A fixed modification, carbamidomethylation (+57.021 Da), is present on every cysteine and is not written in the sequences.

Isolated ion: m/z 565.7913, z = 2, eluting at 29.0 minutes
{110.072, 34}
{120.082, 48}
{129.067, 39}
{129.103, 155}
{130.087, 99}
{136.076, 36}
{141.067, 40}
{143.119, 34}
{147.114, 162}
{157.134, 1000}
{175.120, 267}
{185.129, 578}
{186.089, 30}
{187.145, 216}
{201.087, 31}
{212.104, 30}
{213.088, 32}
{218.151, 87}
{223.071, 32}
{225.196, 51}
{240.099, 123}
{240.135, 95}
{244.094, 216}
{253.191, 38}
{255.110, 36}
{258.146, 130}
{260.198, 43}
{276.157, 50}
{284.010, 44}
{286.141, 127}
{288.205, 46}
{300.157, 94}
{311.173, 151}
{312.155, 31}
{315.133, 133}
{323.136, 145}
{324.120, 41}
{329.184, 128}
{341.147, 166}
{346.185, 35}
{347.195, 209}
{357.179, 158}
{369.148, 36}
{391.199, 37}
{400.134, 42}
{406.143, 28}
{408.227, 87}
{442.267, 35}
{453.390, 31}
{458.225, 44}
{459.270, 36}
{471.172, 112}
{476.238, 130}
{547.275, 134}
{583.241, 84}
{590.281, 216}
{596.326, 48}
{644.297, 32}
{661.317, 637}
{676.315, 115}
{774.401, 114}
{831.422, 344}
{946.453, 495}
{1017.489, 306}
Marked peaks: y1-18 = 129.10 | y1-17 = 130.09 | y1 = 147.11 | a2 = 157.13 | b2 = 185.13 | internal-AN = 186.09 | internal-EA = 201.09 | internal-NE = 244.09 | y2-18 = 258.15 | y2 = 276.16 | internal-DGL = 286.14 | b3 = 300.16 | internal-ANE = 315.13 | y3-18 = 329.18 | y3 = 347.20 | b4 = 357.18 | y4-18 = 458.23 | y4 = 476.24 | y5 = 590.28 | y6-17 = 644.30 | y6 = 661.32 | y7 = 774.40 | y8 = 831.42 | y9 = 946.45 | y10 = 1017.49
Ranking:
- IADGLANEAEK	99%
Modified residues: none; Elemental formula: C47H79N13O19; Monoisotopic mass: 1129.5615 Da; Precursor mass error: +5.8 ppm; Explained intensity: 67%; Organism: Homo sapiens; Observed mass: 1129.568 Da

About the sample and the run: Organism of origin: Homo sapiens. MS/MS fragmentation: HCD.